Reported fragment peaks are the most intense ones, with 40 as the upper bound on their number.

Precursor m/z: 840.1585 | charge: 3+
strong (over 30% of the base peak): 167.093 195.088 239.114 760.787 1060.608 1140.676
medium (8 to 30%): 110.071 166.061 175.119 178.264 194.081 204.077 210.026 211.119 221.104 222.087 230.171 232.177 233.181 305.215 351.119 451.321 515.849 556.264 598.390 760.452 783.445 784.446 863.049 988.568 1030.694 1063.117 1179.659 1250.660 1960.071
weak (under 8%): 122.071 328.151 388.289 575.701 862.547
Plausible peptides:
1. THPETLDK(tmtpro)FDK(tmtpro)FK(tmtpro) | fairly confident, 90%
Modified residues: a TMTpro tag on K8, a TMTpro tag on K11 and a TMTpro tag on K13; Chemical formula: C98[13C]21H187N21[15N]6O31; Theoretical neutral mass: 2517.4413 Da; Precursor mass error: +4.9 ppm; Bond coverage: 5 of 12; Source protein: Myoglobin (Mb, P04247); Taxon: Mus musculus
Peak annotations: immonium H = 110.071, a2 = 211.119, b2-H2O = 221.104, b2 = 239.114, cleaved tag = 305.215, int(PET) = 328.151, y1 = 451.321, y3 2+ = 515.849, int(PETLD) = 556.264, y2 = 598.390, y11 3+ = 760.787, y6 2+ = 863.049, int(PETLDK(tmtpro)) = 988.568, y3 = 1030.694, y11 2+ = 1140.676

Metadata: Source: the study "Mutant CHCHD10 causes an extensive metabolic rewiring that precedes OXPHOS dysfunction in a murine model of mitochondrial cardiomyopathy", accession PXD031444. The sample was prepared from Mus musculus. For digestion, trypsin was used. The instrument in this experiment was Orbitrap Fusion Lumos; ions were fragmented by HCD.